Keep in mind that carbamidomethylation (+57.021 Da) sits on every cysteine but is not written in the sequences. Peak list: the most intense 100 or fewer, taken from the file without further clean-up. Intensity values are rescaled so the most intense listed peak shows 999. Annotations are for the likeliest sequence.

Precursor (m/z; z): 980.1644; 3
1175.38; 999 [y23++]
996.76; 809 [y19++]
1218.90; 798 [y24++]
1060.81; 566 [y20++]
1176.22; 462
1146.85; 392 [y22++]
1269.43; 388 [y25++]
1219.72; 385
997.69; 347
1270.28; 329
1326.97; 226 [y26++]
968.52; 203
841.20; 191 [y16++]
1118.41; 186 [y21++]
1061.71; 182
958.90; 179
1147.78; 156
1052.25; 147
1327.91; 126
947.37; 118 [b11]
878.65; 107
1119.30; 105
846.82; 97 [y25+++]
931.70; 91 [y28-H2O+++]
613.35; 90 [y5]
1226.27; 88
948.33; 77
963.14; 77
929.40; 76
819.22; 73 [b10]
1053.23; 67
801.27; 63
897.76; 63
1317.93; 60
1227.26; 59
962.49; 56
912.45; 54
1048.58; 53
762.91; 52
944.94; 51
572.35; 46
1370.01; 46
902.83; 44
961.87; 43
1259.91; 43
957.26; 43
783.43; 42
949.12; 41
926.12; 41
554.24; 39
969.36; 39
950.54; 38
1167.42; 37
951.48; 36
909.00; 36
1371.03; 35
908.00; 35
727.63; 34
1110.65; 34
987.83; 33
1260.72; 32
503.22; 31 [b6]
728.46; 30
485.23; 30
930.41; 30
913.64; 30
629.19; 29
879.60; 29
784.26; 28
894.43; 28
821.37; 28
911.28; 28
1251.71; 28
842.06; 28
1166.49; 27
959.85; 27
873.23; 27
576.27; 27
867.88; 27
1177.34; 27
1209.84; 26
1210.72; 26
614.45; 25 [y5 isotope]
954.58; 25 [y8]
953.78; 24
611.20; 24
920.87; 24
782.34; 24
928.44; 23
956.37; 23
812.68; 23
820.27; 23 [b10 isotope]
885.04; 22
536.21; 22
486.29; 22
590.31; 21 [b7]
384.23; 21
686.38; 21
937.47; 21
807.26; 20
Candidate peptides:
1. AGSADTSGGDQPTLGVASLEVAVLD(me)ANRPR, 50%
2. AGSADTSGGDQPTLGVASLEVAVLDANR(me)PR, 10%
3. AGSADTSGGDQPTLGVASLE(me)VAVLDANRPR, 10%
The site of the modification is ambiguous.

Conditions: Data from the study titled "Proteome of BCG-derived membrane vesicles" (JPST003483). Sample organism: Mycobacterium tuberculosis variant bovis BCG. Sample details: strain: BCG; material: membrane vesicles; extract: SDS-PAGE in-gel tryptic digest. The proteins underwent trypsin digestion. Measurements were performed with LTQ Orbitrap Velos Pro as the instrument. Fragment tolerance: 0.5 m/z.